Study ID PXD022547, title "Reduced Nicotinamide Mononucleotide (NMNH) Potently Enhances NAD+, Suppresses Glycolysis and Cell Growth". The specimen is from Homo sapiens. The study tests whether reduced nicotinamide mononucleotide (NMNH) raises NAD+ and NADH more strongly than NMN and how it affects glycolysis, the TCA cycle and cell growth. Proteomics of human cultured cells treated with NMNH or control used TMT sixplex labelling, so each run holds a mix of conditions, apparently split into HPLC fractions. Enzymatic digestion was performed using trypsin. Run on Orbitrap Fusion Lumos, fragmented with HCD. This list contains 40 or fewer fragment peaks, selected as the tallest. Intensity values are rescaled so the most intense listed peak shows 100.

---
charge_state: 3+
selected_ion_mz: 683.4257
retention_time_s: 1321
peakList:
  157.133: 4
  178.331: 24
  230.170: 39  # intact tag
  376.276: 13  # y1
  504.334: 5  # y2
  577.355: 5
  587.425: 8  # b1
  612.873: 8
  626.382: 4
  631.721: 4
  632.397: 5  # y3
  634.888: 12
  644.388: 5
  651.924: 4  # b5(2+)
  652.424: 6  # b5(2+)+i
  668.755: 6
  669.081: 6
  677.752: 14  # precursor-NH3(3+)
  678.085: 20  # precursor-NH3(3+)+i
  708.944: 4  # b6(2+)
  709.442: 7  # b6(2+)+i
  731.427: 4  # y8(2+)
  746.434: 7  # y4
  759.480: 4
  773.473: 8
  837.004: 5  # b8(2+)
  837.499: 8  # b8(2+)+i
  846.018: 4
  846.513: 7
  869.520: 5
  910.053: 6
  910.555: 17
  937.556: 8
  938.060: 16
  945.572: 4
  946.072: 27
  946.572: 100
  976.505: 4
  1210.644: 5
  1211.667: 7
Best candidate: (tmt)-K(tmt)QK(tmt)TENQQK(tmt)
Certainty: 99%
Mods: a TMT 6/10/11-plex tag on the N-terminus, a TMT 6/10/11-plex tag on K1, a TMT 6/10/11-plex tag on K3 and a TMT 6/10/11-plex tag on K9
Calculated mass: 2047.2561 Da
Intensity explained: 33%
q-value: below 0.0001